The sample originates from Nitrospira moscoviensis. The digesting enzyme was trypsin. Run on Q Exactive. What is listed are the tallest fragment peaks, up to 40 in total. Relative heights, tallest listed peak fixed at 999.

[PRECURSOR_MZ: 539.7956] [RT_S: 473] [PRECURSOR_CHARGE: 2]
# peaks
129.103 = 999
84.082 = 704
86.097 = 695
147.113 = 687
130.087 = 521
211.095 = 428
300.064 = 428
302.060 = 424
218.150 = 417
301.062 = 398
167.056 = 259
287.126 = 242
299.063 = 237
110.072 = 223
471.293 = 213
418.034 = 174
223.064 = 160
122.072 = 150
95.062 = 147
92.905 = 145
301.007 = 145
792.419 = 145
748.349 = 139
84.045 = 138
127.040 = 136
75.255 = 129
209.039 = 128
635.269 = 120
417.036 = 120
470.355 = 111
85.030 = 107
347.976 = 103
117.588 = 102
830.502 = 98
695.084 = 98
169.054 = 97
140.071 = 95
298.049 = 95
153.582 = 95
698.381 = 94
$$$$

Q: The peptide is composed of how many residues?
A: Its length is 9 residues.

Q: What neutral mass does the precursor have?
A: Evaluating 2 × (m/z − 1.00728) gives 1077.577 Da.

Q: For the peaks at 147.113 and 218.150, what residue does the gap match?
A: The two peaks differ by 71.037; this matches alanine (A), residue mass 71.037.

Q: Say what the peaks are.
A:
- 84.045: imm E-H2O
- 84.082: imm K-NH3
- 86.097: imm L/I
- 129.103: y1-H2O
- 130.087: y1-NH3
- 147.113: y1
- 218.150: y2
- 635.269: b5
- 748.349: b6
- 830.502: y7

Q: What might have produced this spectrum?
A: {"M[Oxidation]TKEELIAK": 0.99}

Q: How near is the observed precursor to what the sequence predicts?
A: The error is +2.5 ppm relative to the theoretical m/z of 539.7943.

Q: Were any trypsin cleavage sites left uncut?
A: No cut occurred after K3, so the count is 1.

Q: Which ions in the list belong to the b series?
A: b5 and b6.